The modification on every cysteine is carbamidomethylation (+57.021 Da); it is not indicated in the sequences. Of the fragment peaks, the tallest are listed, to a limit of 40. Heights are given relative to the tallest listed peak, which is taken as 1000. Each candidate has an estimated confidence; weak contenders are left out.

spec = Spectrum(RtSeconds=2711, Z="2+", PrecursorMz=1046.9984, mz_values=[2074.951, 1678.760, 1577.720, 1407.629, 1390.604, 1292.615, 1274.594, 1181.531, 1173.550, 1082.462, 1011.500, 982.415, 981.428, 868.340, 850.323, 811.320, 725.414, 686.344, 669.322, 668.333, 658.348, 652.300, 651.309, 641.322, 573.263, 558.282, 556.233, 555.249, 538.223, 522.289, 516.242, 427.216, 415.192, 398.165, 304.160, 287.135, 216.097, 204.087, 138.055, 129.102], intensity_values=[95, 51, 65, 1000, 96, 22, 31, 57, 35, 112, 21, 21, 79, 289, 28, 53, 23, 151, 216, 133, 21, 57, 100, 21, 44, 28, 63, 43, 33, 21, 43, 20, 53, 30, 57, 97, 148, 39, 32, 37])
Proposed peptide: TNAQTGLPEVTIGKCSSNTD
P(correct): 99%
Could also be: none found
PTMs: only the fixed ones; Calculated monoisotopic mass: 2091.9743 Da; Error: +3.8 ppm; Matched intensity: 82%; Cleavages seen: 11 of 19; Source protein: BPI fold-containing family A member 2 (Bpifa2, P07743); Position in protein: 147-166; Taxon: Mus musculus; Measured neutral mass: 2091.982 Da; Order not fixed by the main ion series: T1-N2, P8-E9, K14-D20
Fragment matches: y13 1407.629; y8 868.340; b7-NH3 669.322; b7 686.344; b2 216.097; b7-H2O 668.333; y10 1082.462; b3 287.135; y13-NH3 1390.604; y9 981.428; y15 1577.720; b6-NH3 556.233; y11 1181.531; b4 415.192; y7 811.320; y16 1678.760; b6 573.263; b6-H2O 555.249; b5 516.242; b4-NH3 398.165; y8-H2O 850.323; a7 658.348; b10 1011.500; int. PEVT 427.216

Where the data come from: The sample was sourced from Mus musculus. Sample details: extract: 80% acetonitrile supernatant, HLB solid phase extraction, reduced and alkylated peptides. Sample preparation did not include digestion with a protease. Source instrument: Q Exactive.